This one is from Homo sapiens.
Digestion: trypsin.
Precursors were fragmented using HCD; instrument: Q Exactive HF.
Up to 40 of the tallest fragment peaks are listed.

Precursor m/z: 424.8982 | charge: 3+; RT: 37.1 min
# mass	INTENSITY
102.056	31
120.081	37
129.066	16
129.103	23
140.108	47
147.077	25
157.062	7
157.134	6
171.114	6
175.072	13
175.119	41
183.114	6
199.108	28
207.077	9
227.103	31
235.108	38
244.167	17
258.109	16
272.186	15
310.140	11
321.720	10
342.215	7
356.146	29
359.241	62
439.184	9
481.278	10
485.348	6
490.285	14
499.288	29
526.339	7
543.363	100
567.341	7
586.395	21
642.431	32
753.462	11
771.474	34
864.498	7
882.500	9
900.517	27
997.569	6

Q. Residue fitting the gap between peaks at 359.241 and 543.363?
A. Taking the difference yields 184.122, in agreement with lysine (K) with propionylation, residue mass 184.121.

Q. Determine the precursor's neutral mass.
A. 1271.673 Da, the result of (m/z minus 1.00728) times 3.

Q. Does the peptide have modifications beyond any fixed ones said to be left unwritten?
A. Yes. To report: propionylation on K8 and propionylation on K9.

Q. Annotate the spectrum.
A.
imm(E): 102.056
a2: 147.077
b2-H2O: 157.062
int. TP-CO: 171.114
b2: 175.072
y1: 175.119
int. TP: 199.108
int. PE: 227.103
b3-H2O: 258.109
y3²⁺: 272.186
y4²⁺: 321.720
y2-NH3: 342.215
int. PEE: 356.146
y2: 359.241
y7-H2O²⁺: 490.285
y7²⁺: 499.288
y3-NH3: 526.339
y3: 543.363
y4: 642.431
y5-H2O: 753.462
y5: 771.474
y6-H2O: 882.500
y6: 900.517
y7: 997.569

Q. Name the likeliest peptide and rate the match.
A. SSTPEEVK[+56.0262]K[+56.0262]R, probability 90%

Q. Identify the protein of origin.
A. Cofilin-1 (CFL1, P23528), residues 23 to 32.

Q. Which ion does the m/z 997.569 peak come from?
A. The ion y7 gives the peak at m/z 997.569; it corresponds to the last 7 residues (PEEVKKR), charge 1+.

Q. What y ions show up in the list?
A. y1, y2, y3, y4, y5, y6 and y7.

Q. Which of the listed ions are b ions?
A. b2.